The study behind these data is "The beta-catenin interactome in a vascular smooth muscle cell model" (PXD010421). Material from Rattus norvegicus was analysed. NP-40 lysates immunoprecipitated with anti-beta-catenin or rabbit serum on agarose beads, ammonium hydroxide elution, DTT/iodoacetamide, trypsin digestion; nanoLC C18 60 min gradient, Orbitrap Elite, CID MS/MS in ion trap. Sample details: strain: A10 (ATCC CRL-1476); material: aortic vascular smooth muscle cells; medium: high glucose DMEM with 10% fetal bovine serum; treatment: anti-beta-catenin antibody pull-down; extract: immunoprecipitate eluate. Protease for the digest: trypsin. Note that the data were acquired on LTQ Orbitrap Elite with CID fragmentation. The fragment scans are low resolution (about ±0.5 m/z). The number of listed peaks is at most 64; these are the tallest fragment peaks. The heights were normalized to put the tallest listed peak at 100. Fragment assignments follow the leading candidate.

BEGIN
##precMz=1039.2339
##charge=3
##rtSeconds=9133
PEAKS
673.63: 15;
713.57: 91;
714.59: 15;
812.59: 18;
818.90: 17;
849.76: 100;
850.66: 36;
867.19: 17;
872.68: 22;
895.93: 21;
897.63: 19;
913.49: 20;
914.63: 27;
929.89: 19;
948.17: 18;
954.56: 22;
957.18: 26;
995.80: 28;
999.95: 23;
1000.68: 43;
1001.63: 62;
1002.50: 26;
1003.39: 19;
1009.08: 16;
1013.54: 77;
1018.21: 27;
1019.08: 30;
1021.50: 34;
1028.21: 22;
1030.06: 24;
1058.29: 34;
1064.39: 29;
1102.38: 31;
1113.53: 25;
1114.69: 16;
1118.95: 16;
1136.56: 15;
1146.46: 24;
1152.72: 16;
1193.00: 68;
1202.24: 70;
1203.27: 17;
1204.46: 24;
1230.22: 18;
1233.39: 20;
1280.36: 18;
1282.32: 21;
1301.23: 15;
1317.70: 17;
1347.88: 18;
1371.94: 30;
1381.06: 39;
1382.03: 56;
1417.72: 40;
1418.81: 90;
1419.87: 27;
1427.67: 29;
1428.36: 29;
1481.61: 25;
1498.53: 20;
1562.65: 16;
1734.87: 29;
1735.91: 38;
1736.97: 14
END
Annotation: 713.57 is y6 | 913.49 is y8 +SL | 1000.68 is y9 +S | 1113.53 is y10 +I | 849.76 is y16^2+ | 999.95 is y19^2+ +DNA | 954.56 is b9 | 1417.72 is b13 | 1734.87 is b16 +PGY | 1001.63 is b19^2+ +GPI | 1058.29 is b20^2+ +I | 1427.67 is b27^2+ | 1193.00 is b23-18^2+ | 1381.06 is y13 or y25^2+ | 714.59 is y6 iso1 | 1114.69 is y10 iso1 | 1735.91 is b16 iso1
Peptide: LVAAPLFELYDNAPGYGPIISSLPQLLSR selected as M+1 (prob. 0.80); alternatively LVAAPLFELYDN[+0.9840]APGYGPIISSLPQLLSR (prob. 0.05)
Either deamidation, or the instrument picked a heavier isotope.
Organism: Rattus norvegicus
Observed mass: 3114.680 Da (M+1 peak)